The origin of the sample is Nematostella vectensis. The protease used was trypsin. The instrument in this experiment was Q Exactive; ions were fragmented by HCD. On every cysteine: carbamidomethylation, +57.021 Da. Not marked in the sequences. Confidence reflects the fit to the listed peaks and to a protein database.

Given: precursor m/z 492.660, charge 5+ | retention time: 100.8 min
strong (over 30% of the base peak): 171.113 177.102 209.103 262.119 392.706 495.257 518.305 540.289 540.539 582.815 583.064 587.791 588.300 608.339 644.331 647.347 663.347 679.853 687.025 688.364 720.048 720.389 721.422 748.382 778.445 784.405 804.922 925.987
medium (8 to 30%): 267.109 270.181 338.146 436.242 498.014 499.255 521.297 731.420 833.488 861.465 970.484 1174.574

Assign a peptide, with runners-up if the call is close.
MGIVAHEILHALGFWHEQSRK, probability 99%

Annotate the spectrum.
518.31 y4
647.35 y5
784.41 y6
392.71 y6 2+
970.48 y7
1174.57 y9
587.79 y9 2+
644.33 y10 2+
679.85 y11 2+
748.38 y12 2+
499.26 y12 3+
804.92 y13 2+
861.47 y14 2+
925.99 y15 2+
663.35 y16 3+
687.03 y17 3+
720.05 y18 3+
171.11 int(GI)
209.10 int(AH)
267.11 int(HE)
270.18 int(GIV)
338.15 int(AHE)
720.39 y18 3+ iso1

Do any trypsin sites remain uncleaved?
1 (after R20).